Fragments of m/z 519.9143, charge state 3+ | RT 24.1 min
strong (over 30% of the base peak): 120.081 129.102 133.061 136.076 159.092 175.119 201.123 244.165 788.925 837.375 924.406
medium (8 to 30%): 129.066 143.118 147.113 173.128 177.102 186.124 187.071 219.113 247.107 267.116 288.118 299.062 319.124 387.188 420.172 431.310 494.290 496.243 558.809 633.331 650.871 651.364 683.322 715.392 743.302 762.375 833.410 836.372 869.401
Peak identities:
immonium Y	136.076
immonium F	120.081
y(1)+	175.119
y(6)+	762.375
y(7)+	833.410
y(5)+	633.331
y(9)++	496.243
Potential peptides:
1. QYAGFGTAEESNKR [probable, 90%]
PTMs: none | Molecular formula: C66H100N20O24 | Monoisotopic mass: 1556.7219 Da | Precursor error: -0.6 ppm | Explained intensity: 19% | Bond coverage: 5 of 13 | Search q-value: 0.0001 | Protein: methylmalonyl-CoA mutase (Ferpe_2025, H9UEX9) | Location: 82-95 | Species: Fervidobacterium pennivorans | Precursor neutral mass: 1556.721 Da | Order taken from the database: Q1-F5, G6-T7, E10-K13

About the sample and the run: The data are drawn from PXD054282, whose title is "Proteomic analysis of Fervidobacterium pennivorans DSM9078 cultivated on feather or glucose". The sample was obtained from Fervidobacterium pennivorans DSM 9078. Recorded for this sample: strain: DSM 9078; genome: CP003260. Digested with trypsin. Measurements were performed with Orbitrap Exploris 480 as the instrument.